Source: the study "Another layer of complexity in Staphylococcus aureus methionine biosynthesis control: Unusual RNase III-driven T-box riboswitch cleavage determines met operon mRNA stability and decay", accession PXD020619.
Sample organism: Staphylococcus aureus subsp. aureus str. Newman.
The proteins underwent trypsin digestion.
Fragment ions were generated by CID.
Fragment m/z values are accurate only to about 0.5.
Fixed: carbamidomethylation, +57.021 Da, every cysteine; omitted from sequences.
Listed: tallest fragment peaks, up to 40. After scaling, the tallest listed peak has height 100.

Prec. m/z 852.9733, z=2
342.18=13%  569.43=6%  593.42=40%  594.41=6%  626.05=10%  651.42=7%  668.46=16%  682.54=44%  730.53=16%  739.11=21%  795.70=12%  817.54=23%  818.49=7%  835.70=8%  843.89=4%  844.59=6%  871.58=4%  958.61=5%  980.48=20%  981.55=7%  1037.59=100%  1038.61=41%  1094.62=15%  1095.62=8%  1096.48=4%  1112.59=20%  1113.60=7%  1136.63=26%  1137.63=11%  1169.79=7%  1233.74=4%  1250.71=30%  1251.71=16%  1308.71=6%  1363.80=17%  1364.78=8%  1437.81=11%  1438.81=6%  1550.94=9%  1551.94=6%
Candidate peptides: {"DLILNVGYSHPVEIK(+8.01)": "99%"}
Modifications: a heavy SILAC label on K15 | Chemical formula: C72[13C]6H125N17[15N]2O23 | Mass error: -1.0 ppm | Intensity explained: 95% | Bonds covered: 13 of 14 | Order not shown by the fragments: P11-V12
Ion assignments: 342.18 b3 | 569.43 b5 | 593.42 y5 | 594.41 y5 isotope | 626.05 y11++ | 651.42 b6-NH3 | 668.46 b6 | 682.54 y12++ | 730.53 y6 | 739.11 y13++ | 795.70 y14++ | 817.54 y7 | 818.49 y7 isotope | 843.89 parent-H2O++ | 871.58 b8-NH3 | 958.61 b9-NH3 | 980.48 y8 | 981.55 y8 isotope | 1037.59 y9 | 1038.61 y9 isotope | 1094.62 b10-H2O | 1112.59 b10 | 1113.60 b10 isotope | 1136.63 y10 | 1137.63 y10 isotope | 1233.74 y11-NH3 | 1250.71 y11 | 1251.71 y11 isotope | 1308.71 b12 | 1363.80 y12 | 1364.78 y12 isotope | 1437.81 b13 | 1438.81 b13 isotope | 1550.94 b14 | 1551.94 b14 isotope